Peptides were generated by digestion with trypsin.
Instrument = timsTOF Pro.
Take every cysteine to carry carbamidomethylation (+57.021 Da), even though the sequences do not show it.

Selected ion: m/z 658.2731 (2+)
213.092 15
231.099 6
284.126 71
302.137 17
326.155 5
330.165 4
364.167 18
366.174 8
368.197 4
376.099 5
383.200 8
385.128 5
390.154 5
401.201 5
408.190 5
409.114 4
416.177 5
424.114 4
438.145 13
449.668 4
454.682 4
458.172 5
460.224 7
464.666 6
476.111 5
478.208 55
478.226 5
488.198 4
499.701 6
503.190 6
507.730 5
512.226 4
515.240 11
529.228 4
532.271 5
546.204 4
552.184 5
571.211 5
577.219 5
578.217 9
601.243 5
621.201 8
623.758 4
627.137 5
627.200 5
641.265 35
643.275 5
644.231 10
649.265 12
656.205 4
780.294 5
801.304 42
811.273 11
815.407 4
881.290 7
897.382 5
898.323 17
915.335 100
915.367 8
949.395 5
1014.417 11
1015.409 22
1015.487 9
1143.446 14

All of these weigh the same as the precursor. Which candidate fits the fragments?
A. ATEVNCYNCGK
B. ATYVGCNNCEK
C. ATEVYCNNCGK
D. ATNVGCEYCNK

A (ATEVNCYNCGK). Ion matches (b and y): 11 for A, 1 for B, 8 for C and 1 for D.

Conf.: 99%
Labelled peaks:
364.17	y3+
478.21	y4+
641.27	y5+
801.30	y6+
915.34	y7+
458.17	y7++
1014.42	y8+
1143.45	y9+
302.14	b3+
401.20	b4+
515.24	b5+
898.32	y7-NH3+
449.67	y7-NH3++
284.13	b3-H2O+
383.20	b4-H2O+
649.27	precursor-H2O++
330.17	int(TEV)
438.15	int(NCY)
503.19	int(EVNC)
552.18	int(NCYN)